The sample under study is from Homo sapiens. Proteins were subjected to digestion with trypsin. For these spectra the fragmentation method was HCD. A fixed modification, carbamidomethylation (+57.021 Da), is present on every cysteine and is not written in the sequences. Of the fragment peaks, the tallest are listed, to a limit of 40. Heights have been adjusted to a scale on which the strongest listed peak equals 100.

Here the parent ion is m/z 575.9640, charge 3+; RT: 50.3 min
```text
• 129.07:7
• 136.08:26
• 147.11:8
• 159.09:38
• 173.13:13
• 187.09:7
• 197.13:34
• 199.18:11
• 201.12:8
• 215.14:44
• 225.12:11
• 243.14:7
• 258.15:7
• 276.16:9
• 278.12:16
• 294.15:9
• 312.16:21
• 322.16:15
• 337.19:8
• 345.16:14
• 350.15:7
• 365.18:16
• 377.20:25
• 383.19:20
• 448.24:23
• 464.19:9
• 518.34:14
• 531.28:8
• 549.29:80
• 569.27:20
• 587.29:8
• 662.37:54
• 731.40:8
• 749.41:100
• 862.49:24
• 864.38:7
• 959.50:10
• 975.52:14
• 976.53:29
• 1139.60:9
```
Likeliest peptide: EISAWYNLSITATEK
Posterior probability: 99%
PTMs: none
Chemical formula: C78H120N18O26
Monoisotopic mass: 1724.8621 Da
Precursor mass error: +4.7 ppm
Intensity explained: 83%
Bonds covered: 11 of 14
Species: Homo sapiens
Measured neutral mass: 1724.870 Da
Annotation:
  749.41 y7
  549.29 y5
  662.37 y6
  215.14 a2
  159.09 Imm-W
  976.53 y9
  136.08 Imm-Y
  377.20 y3
  862.49 y8
  448.24 y4
  312.16 b3-H2O
  383.19 b4-H2O
  569.27 b5-H2O
  278.12 int YN
  322.16 int WY-CO
  345.16 int SAW
  173.13 int IS-CO
  225.12 b2-H2O
  464.19 int WYN
  276.16 y2
  1139.60 y10
  587.29 b5
  731.40 y7-H2O
  201.12 int IS
  531.28 y5-H2O
  147.11 y1
  258.15 y2-H2O
  243.14 b2
  350.15 int WY